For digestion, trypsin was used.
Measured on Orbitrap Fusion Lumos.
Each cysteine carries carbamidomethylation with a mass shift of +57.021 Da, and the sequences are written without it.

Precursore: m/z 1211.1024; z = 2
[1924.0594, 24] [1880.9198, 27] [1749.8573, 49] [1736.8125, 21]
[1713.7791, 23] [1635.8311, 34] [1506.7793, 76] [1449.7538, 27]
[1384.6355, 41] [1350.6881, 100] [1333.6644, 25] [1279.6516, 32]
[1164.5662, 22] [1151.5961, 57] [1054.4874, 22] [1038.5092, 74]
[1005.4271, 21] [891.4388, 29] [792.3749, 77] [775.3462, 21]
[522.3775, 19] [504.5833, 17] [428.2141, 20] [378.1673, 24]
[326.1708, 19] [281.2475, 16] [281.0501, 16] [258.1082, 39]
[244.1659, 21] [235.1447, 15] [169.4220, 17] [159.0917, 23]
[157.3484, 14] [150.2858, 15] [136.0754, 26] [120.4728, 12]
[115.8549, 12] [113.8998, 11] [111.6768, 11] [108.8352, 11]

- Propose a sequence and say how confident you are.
  1. GLEQLMNEGVAQLFVNQFNNR 0.99

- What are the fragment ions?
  {"258.1082": "EQ internal", "428.2141": "b4", "775.3462": "y6-NH3", "792.3749": "y6", "891.4388": "y7", "1038.5092": "y8", "1054.4874": "b10-NH3", "1151.5961": "y9", "1279.6516": "y10", "1333.6644": "y11-NH3", "1350.6881": "y11", "1449.7538": "y12", "1506.7793": "y13", "1635.8311": "y14", "1749.8573": "y15", "1880.9198": "y16"}

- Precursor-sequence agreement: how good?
  Theoretical m/z = 1211.1026, thus error = -0.2 ppm.

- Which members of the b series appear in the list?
  b4.